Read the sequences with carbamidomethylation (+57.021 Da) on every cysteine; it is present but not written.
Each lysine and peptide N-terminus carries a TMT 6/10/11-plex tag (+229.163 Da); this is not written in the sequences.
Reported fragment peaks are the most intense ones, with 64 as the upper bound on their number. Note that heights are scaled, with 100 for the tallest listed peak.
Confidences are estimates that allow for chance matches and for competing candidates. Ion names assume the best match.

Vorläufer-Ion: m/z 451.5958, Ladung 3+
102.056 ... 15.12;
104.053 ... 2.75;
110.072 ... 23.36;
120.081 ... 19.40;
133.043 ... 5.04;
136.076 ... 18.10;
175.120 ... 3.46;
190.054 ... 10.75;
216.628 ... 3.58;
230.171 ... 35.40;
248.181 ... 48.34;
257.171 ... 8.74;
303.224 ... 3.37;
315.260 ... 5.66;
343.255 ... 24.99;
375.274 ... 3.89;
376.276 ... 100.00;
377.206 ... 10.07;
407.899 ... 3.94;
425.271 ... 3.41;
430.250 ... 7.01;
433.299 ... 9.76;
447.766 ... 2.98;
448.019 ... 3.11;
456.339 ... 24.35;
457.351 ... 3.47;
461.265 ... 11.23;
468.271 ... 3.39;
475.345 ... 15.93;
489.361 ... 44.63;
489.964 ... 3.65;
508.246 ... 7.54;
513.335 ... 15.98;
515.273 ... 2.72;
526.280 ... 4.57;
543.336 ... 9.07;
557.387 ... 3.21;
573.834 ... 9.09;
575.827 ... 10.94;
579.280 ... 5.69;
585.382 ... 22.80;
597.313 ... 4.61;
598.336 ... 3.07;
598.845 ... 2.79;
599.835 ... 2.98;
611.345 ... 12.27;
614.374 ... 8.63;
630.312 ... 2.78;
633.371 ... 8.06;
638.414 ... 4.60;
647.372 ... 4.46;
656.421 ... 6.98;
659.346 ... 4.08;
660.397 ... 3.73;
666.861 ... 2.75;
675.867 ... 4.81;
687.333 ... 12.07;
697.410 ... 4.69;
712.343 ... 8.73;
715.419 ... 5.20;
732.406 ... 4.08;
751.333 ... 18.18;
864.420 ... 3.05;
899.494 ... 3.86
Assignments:
m/z 376.276: y1 +K
m/z 489.361: y2 +L
m/z 377.206: b1 +M(+15.99)
m/z 508.246: b2 +M
m/z 579.280: b3 +A
m/z 751.333: b5 +N(+0.98)G
m/z 864.420: b6 +I
m/z 630.312: b4-CH4SO
m/z 687.333: b5-CH4SO
m/z 104.053: imm(M)
m/z 230.171: cleaved tag
Best hit: M(+15.99)MAN(+0.98)GILK (prob. 0.95)
Modified residues: oxidation on M1 and deamidation on N4
Chemical formula: C53[13C]8H107N11[15N]2O16S2
Precursor mass error: +3.4 ppm
Bond coverage: 6 of 7
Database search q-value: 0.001
Measured neutral mass: 1351.766 Da

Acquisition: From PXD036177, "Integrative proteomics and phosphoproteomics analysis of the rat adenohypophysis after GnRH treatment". The sample under study is from Rattus norvegicus. Experimental condition: material: adenohypophysis; multiplexed conditions: negative control and GnRH (gonadorelin) treated. Digestion of the proteins employed trypsin. MS2 spectra: HCD, acquired on Q Exactive HF.